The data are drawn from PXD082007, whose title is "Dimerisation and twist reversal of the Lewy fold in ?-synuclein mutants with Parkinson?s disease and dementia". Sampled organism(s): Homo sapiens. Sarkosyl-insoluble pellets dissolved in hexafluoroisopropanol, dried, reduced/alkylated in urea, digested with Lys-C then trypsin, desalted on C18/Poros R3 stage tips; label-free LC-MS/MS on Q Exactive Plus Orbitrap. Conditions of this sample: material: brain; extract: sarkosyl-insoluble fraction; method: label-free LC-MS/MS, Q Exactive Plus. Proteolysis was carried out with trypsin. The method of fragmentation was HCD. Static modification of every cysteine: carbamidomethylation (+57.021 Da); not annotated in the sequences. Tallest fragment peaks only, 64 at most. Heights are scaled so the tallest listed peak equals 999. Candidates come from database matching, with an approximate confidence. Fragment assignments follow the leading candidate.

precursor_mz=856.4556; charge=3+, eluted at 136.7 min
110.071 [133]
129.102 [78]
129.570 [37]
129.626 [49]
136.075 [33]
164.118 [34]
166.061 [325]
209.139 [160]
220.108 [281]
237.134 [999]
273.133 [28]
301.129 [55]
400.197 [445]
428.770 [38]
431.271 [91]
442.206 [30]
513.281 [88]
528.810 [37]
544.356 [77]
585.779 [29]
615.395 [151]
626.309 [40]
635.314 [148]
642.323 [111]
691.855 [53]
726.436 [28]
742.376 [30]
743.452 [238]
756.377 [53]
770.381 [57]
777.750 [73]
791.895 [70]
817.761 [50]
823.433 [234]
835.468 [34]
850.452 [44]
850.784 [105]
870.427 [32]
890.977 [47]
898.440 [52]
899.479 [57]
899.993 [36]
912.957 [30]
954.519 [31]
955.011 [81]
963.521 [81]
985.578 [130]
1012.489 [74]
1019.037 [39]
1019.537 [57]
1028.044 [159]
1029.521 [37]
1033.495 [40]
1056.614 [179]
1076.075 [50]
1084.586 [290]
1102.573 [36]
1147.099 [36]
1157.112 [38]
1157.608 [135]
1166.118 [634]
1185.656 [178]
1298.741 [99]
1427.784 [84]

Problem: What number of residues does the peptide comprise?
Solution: It contains 21 residues.

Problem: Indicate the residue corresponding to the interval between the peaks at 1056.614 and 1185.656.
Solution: The gap comes to 129.042. The residue that fits is glutamate (E), residue mass 129.043.

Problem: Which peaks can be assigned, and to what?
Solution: 431.271 (y3 +RQK) | 544.356 (y4 +L) | 615.395 (y5 +A) | 743.452 (y6 +Q) | 428.770 (y7 2+ +I) | 985.578 (y8 +E) | 1056.614 (y9 +A) | 528.810 (y9 2+) | 1185.656 (y10 +E) | 1298.741 (y11 +I) | 1427.784 (y12 +E) | 835.468 (y14 2+ +NK) | 963.521 (y16 2+ +QQ) | 1028.044 (y17 2+ +E) | 1084.586 (y18 2+ +L) | 1166.118 (y19 2+ +Y) | 777.750 (y19 3+) | 823.433 (y20 3+ +H) | 237.134 (b2 +VH) | 400.197 (b3 +Y) | 513.281 (b4 +L) | 642.323 (b5 +E) | 770.381 (b6 +Q) | 898.440 (b7 +Q) | 1012.489 (b8 +N) | 635.314 (b10 2+ +KE) | 691.855 (b11 2+ +I) | 756.377 (b12 2+ +E) | 791.895 (b13 2+ +A) | 912.957 (b15 2+ +EI) | 1147.099 (b19 2+) | 129.102 (y1-H2O) | 890.977 (y15-NH3 2+) | 954.519 (y16-H2O 2+) | 955.011 (y16-NH3 2+) | 1019.037 (y17-H2O 2+) | 1019.537 (y17-NH3 2+) | 1076.075 (y18-NH3 2+) | 1157.112 (y19-H2O 2+) | 1157.608 (y19-NH3 2+) | 626.309 (b10-H2O 2+) | 209.139 (a2) | 850.452 (precursor-H2O 3+) | 850.784 (precursor-NH3 3+) | 273.133 (int HY-CO) | 301.129 (int HY) | 110.071 (imm(H)) | 136.075 (imm(Y))

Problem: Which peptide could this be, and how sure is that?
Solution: VHYLEQQNKEIEAEIQALRQK, probability 99%